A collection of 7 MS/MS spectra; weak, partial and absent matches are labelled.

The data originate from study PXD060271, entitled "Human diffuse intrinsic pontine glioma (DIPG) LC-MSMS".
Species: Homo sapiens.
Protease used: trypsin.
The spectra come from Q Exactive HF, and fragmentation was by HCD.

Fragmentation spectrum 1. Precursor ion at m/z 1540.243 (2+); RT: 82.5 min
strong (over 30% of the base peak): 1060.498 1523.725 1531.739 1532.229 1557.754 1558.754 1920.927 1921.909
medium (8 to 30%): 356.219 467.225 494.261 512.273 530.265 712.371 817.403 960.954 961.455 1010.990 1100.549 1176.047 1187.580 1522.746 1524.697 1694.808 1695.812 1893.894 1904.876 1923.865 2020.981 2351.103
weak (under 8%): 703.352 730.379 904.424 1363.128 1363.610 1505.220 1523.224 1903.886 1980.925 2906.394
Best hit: [Acetyl]-SLIC[Propionamide]SISNEVPEHPC[Propionamide]VSPVSNHVYER
Probability: 0.99
Competing matches: -
Calculated mass: 3078.4539 Da
Matched intensity: 46%
Fragment matches:
mz,ion
467.225,y3
703.352,y5
904.424,y7
1100.549,y9
1187.580,y10
1557.754,y13
1694.808,y14
960.954,y16²⁺
356.219,b3
530.265,b4
730.379,b6
1060.498,b9
1903.886,y16-NH3
712.371,b6-H2O
961.455,y16²⁺ M+1
1558.754,y13 M+1
1695.812,y14 M+1
1904.876,y16-NH3 M+1

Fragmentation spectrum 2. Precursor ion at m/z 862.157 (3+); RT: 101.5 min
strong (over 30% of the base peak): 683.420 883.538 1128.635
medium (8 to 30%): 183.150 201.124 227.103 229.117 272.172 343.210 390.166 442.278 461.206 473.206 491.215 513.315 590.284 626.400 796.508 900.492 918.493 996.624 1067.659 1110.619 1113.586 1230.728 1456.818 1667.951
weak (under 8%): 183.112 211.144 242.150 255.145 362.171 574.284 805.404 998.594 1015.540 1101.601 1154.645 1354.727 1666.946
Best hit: EVFDVSKLPIPEYALSLGLAVAPR
Probability: 0.99
Competing matches: -
Calculated mass: 2583.4312 Da
Matched intensity: 95%
Fragment matches:
mz,ion
272.172,y2
343.210,y3
442.278,y4
513.315,y5
626.400,y6
683.420,y7
796.508,y8
883.538,y9
996.624,y10
1067.659,y11
1230.728,y12
1456.818,y14
1666.946,y16
229.117,b2
491.215,b4
590.284,b5
805.404,b7
918.493,b8
1015.540,b9
1128.635,b10
1354.727,b12
255.145,y2-NH3
473.206,b4-H2O
900.492,b8-H2O
1110.619,b10-H2O
201.124,a2
183.150,internal LP-CO
211.144,internal LP
227.103,internal PE
242.150,internal GLA
362.171,internal VFD
390.166,internal PEY
461.206,internal PEYA
574.284,internal PEYAL
1667.951,y16 M+1

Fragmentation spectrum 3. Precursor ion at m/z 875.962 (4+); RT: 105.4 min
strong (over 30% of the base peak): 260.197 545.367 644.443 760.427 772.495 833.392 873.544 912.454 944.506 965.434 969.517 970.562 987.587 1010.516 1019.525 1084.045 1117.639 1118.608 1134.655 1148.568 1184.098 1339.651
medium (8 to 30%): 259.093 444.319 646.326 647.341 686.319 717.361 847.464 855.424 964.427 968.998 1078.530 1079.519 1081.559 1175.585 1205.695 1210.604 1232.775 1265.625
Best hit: KIEEFLSSFEEKIENLTEEAFNTQVTALIK
Probability: 0.99
Competing matches: -
Calculated mass: 3499.7974 Da
Matched intensity: 67%
Fragment matches:
mz,ion
260.197,y2
444.319,y4
545.367,y5
772.495,y7
873.544,y8
987.587,y9
1134.655,y10
1205.695,y11
647.341,b5
760.427,b6
847.464,b7
1081.559,b9
1210.604,b10
1339.651,b11
912.454,b15²⁺
968.998,b16²⁺
1019.525,b17²⁺
1084.045,b18²⁺
1148.568,b19²⁺
1184.098,b20²⁺
970.562,y9-NH3
1117.639,y10-NH3
1010.516,b17-H2O²⁺
1175.585,b20-NH3²⁺
259.093,internal EE

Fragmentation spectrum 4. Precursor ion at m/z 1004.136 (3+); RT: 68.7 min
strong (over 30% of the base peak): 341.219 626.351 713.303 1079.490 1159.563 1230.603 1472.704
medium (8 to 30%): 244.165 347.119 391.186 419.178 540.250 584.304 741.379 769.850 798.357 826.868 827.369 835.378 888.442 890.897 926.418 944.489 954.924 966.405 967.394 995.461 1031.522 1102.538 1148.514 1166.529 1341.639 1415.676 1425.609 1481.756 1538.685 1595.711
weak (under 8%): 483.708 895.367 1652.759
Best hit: GSHHPDYTALSSGDLGGQAGVDFDPSTPPK
Probability: 0.99
Competing matches: -
Calculated mass: 3009.3741 Da
Matched intensity: 92%
Fragment matches:
mz,ion
244.165,y2
341.219,y3
626.351,y6
741.379,y7
888.442,y8
1102.538,y10
1159.563,y11
1230.603,y12
1415.676,y14
1472.704,y15
419.178,b4
895.367,b8
966.405,b9
483.708,b9²⁺
1079.490,b10
540.250,b10²⁺
1166.529,b11
1425.609,b14
713.303,b14²⁺
1538.685,b15
769.850,b15²⁺
1595.711,b16
798.357,b16²⁺
826.868,b17²⁺
890.897,b18²⁺
926.418,b19²⁺
954.924,b20²⁺
1341.639,y13-NH3
1148.514,b11-H2O
995.461,b21-H2O²⁺
391.186,a4
347.119,internal SSGD
827.369,b17²⁺ M+1

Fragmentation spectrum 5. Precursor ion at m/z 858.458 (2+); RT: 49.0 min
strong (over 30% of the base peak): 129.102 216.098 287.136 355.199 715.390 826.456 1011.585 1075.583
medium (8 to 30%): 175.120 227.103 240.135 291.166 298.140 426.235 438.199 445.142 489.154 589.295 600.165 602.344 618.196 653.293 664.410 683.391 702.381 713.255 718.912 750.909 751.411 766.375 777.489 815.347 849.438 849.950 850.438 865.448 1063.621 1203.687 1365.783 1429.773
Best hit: SQAPEKPLVISQM[Oxidation]GSK
Probability: 0.99
Competing matches: -
Calculated mass: 1714.8924 Da
Matched intensity: 85%
Fragment matches:
mz,ion
291.166,y3
438.199,y4
653.293,y6
766.375,y7
865.448,y8
1075.583,y10
1203.687,y11
602.344,y11²⁺
1429.773,y13
715.390,y13²⁺
750.909,y14²⁺
216.098,b2
287.136,b3
426.235,b8²⁺
1063.621,b10
129.102,y1-H2O
589.295,y6-CH4SO
702.381,y7-CH4SO
1011.585,y10-CH4SO
1365.783,y13-CH4SO
683.391,y13-CH4SO²⁺
718.912,y14-CH4SO²⁺
826.456,p-CH4SO²⁺
227.103,internal PE
298.140,internal APE
355.199,internal PEK
751.411,y14²⁺ M+1

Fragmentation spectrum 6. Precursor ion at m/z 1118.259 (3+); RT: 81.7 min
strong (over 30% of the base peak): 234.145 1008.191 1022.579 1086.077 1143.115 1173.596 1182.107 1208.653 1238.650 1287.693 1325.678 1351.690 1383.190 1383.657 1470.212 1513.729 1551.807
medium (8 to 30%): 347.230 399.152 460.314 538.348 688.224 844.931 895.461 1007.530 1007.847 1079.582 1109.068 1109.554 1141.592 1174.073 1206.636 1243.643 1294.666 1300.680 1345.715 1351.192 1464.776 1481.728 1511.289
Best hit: AFLPTSHLSDHVANGPLLHHWLQAGDILHR
Probability: 0.60
Competing matches: something else 0.40
Fragment matches:
mz,ion
538.348,y4
1022.579,y9
1208.653,y10
1345.715,y11
1243.643,y22²⁺
1511.289,y27²⁺

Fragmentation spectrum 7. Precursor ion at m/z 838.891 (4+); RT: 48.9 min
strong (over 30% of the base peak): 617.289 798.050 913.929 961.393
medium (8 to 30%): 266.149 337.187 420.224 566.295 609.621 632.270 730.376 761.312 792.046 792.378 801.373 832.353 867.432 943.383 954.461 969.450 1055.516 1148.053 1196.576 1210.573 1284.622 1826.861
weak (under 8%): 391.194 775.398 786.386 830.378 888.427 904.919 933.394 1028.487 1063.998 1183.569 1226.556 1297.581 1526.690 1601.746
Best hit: KC[Propionamide]EAEEAEPPAATQPQTSETQTSHLPESER
Probability: 0.99
Competing matches: -
Calculated mass: 3351.5161 Da
Matched intensity: 92%
Fragment matches:
mz,ion
391.194,y3
617.289,y5
730.376,y6
867.432,y7
954.461,y8
1055.516,y9
1183.569,y10
1284.622,y11
1601.746,y14
801.373,y14²⁺
1826.861,y16
913.929,y16²⁺
609.621,y16³⁺
1028.487,y18²⁺
1063.998,y19²⁺
1148.053,y21²⁺
1196.576,y22²⁺
798.050,y22³⁺
632.270,b5
761.312,b6
832.353,b7
961.393,b8
1226.556,b11
1297.581,b12
1526.690,b14
792.378,y14-H2O²⁺
904.919,y16-H2O²⁺
969.450,y17-NH3²⁺
943.383,b8-H2O
933.394,a8
266.149,internal PPA
337.187,internal PPAA
566.295,internal PPAATQ